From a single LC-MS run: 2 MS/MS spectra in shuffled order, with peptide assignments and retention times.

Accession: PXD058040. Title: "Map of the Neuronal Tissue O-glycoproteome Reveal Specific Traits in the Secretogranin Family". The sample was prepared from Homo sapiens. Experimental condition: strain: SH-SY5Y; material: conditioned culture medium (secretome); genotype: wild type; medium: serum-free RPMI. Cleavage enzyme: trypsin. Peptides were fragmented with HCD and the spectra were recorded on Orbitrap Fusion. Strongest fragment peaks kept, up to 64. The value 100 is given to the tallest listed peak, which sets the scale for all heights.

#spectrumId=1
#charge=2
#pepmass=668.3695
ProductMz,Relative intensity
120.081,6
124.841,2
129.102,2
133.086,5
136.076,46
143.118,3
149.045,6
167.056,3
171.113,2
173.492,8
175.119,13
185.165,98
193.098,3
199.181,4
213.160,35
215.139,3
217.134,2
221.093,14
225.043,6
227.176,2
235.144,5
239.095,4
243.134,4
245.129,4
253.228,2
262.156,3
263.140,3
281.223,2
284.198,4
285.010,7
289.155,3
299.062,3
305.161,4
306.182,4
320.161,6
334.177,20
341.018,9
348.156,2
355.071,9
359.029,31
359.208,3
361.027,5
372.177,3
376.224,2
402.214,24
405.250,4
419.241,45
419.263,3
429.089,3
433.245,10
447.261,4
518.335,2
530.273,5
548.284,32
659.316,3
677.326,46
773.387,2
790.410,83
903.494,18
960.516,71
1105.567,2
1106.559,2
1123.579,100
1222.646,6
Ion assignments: 175.119 -> y1 +R, 419.241 -> y3 +PF, 548.284 -> y4 +E, 677.326 -> y5 +E, 790.410 -> y6 +L, 903.494 -> y7 +I, 960.516 -> y8 +G, 1123.579 -> y9 +Y, 1222.646 -> y10 +V, 213.160 -> b2 +LV, 376.224 -> b3 +Y, 433.245 -> b4 +G, 305.161 -> y2-NH3, 402.214 -> y3-NH3, 530.273 -> y4-H2O, 659.316 -> y5-H2O, 773.387 -> y6-NH3, 1105.567 -> y9-H2O, 1106.559 -> y9-NH3, 185.165 -> a2, 405.250 -> a4, 143.118 -> internal GI-CO, 171.113 -> internal GI, 193.098 -> internal YG-CO, 199.181 -> internal IL-CO, 215.139 -> internal LE-CO, 217.134 -> internal PF-CO, 221.093 -> internal YG, 227.176 -> internal IL, 235.144 -> internal VY-CO, 243.134 -> internal LE, 245.129 -> internal PF, 263.140 -> internal VY, 284.198 -> internal GIL, 320.161 -> internal VYG, 334.177 -> internal YGI, 372.177 -> internal LEE, 447.261 -> internal YGIL, 120.081 -> immonium F, 136.076 -> immonium Y
Sequence: LVYGILEEPFR 99%
Eluted at 56.2 min

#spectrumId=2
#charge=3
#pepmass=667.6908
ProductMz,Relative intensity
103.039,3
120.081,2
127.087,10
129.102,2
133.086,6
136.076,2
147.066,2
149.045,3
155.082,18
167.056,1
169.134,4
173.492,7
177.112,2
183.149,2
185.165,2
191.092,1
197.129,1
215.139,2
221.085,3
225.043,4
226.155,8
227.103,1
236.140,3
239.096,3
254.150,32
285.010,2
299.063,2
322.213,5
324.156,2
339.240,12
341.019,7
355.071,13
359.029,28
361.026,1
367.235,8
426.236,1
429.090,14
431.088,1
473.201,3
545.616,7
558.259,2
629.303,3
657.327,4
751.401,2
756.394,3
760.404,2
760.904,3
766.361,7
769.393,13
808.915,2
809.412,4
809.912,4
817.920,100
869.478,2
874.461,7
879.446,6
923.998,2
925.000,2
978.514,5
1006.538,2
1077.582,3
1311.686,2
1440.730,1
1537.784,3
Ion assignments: 473.201 -> y4, 629.303 -> y5 +R, 766.361 -> y6 +H, 879.446 -> y7 +L, 978.514 -> y8 +V, 1077.582 -> y9 +V, 1311.686 -> y11 +SF, 1440.730 -> y12 +E, 1537.784 -> y13 +P, 769.393 -> y13 2+, 817.920 -> y14 2+ +P, 874.461 -> y15 2+ +L, 923.998 -> y16 2+ +V, 155.082 -> b2 +GP, 254.150 -> b3 +V, 367.235 -> b4 +L, 808.915 -> y14-H2O 2+, 809.412 -> y14-NH3 2+, 236.140 -> b3-H2O, 127.087 -> a2, 226.155 -> a3, 339.240 -> a4, 169.134 -> internal PV-CO, 197.129 -> internal PV, 227.103 -> internal PE, 324.156 -> internal PPE, 558.259 -> internal PPESF, 657.327 -> internal PPESFV, 120.081 -> immonium F, 809.912 -> y14-NH3 2+ isotope
Sequence: GPVLPPESFVVLHRPNQD 99%
Eluted at 48.5 min